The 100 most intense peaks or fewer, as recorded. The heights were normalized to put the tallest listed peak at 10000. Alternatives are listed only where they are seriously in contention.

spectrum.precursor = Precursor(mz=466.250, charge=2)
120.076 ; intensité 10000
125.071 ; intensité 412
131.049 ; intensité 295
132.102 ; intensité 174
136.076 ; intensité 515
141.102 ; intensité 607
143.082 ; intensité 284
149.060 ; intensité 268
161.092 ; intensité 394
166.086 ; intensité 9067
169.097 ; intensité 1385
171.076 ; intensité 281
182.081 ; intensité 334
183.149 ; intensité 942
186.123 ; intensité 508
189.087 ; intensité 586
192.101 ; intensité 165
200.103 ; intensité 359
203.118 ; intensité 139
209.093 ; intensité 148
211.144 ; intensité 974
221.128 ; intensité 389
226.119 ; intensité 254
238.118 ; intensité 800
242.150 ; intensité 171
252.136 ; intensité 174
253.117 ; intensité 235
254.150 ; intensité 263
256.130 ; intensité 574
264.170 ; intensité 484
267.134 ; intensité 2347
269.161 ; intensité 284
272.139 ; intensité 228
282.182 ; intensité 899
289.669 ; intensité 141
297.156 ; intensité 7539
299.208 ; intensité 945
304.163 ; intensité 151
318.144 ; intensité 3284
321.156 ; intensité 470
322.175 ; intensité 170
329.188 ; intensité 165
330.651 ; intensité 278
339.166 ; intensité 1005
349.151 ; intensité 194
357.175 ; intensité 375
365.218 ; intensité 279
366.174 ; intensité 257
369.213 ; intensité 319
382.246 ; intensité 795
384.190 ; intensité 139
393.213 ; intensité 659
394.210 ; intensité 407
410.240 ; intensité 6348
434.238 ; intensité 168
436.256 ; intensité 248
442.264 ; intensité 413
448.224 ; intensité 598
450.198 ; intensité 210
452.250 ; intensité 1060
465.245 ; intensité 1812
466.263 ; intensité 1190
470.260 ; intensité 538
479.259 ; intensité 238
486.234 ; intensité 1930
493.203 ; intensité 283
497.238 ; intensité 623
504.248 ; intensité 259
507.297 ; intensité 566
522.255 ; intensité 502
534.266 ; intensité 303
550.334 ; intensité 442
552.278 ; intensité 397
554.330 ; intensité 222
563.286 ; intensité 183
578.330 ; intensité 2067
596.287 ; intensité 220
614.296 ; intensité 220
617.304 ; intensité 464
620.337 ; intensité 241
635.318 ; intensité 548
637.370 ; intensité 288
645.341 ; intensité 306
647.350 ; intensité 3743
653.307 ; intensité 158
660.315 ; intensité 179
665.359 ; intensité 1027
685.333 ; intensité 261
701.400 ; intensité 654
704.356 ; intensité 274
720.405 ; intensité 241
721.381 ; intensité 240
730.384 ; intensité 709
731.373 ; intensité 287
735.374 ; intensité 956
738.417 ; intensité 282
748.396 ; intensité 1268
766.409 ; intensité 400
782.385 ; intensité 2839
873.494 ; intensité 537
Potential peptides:
  LPAQPASTF [secure]
Chemical formula: C43H66N10O13; Cleavages seen: 7 of 8; Protein match: Serine/threonine-protein kinase ATR (ATR, Q13535); Observed mass: 930.485 Da
Annotation:
- y1, 166.09
- internal-PAQ, 297.16
- b4, 410.24
- b7-H2O, 647.35
- y2, 267.13
- b6, 578.33
- internal-PAQPA, 465.25
- b8-H2O, 748.40
- b7, 665.36
- b2, 211.14
- a2, 183.15
- b3, 282.18
- internal-PAS-H2O, 238.12
- a4, 382.25
- b4-NH3, 393.21
- internal-PAS, 256.13
- b5, 507.30
- y5, 522.26
- b3-H2O, 264.17
- a6, 550.33
- internal-PAQP, 394.21
- b8, 766.41
- internal-PAQPAS, 552.28
- internal-PAST, 357.18
- a7, 637.37
- a8, 738.42
- y5-H2O, 504.25
- internal-QPAS, 384.19

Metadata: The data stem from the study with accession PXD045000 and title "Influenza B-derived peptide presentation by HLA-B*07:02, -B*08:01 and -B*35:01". Sample from Homo sapiens. Experimental condition: strain: C1R.B*35:01; material: B-lymphoblastoid cells; genotype: transfected with HLA-B*35:01; treatment: uninfected; extract: HLA class I peptides immunopurified with W6/32 antibody; fraction: pool 4. No digest: the peptides were measured without adding a protease. The peptides were measured on Q Exactive.